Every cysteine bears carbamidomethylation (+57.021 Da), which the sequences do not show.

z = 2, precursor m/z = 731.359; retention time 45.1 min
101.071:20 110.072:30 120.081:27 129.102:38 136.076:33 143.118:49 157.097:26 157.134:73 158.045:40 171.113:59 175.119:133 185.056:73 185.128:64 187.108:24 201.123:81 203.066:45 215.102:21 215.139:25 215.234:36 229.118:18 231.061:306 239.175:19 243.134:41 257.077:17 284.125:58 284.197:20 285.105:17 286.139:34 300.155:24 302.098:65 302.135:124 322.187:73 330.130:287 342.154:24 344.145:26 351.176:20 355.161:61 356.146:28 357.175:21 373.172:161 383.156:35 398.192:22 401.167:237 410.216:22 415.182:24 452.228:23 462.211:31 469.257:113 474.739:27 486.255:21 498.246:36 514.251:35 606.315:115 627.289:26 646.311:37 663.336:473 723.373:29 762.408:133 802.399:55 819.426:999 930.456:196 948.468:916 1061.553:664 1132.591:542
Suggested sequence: DDVALEGVGHFFR
Reliability: very strong
Not ruled out: none close
Modified residues: none | Chemical formula: C66H96N18O20 | Theoretical neutral mass: 1460.7048 Da | Cleavages seen: 11 of 12 | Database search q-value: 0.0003 | Precursor neutral mass: 1460.703 Da | Residues whose order the peaks leave open: none
Explained peaks:
110.072  immonium H
120.081  immonium F
129.102  int. GV-CO
143.118  int. VA-CO
157.097  int. GV
157.134  int. AL-CO
171.113  int. VA
175.119  y1
185.128  int. AL
187.108  int. DV-CO
203.066  a2
215.102  int. DV
215.139  int. LE-CO
231.061  b2
243.134  int. LE
284.197  int. VAL
286.139  int. DVA
300.155  int. LEG
302.135  a3
322.187  y2
330.130  b3
342.154  int. GHF
351.176  int. GVGH
373.172  a4
383.156  b4-H2O
401.167  b4
410.216  y7 2+
452.228  y3-NH3
469.257  y3
474.739  y8 2+
486.255  a5
514.251  b5
606.315  y4
646.311  y5-NH3
663.336  y5
762.408  y6
802.399  y7-NH3
819.426  y7
930.456  y8-H2O
948.468  y8
1061.553  y9
1132.591  y10

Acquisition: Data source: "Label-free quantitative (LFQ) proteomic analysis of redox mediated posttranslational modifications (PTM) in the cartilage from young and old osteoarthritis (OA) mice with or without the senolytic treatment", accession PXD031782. In terms of species, the sample is from Mus musculus. Recorded for this sample: strain: C57BL/6; material: knee joint cartilage; health: osteoarthritis (anterior cruciate ligament transection). Digested with trypsin. Instrument = Q Exactive HF.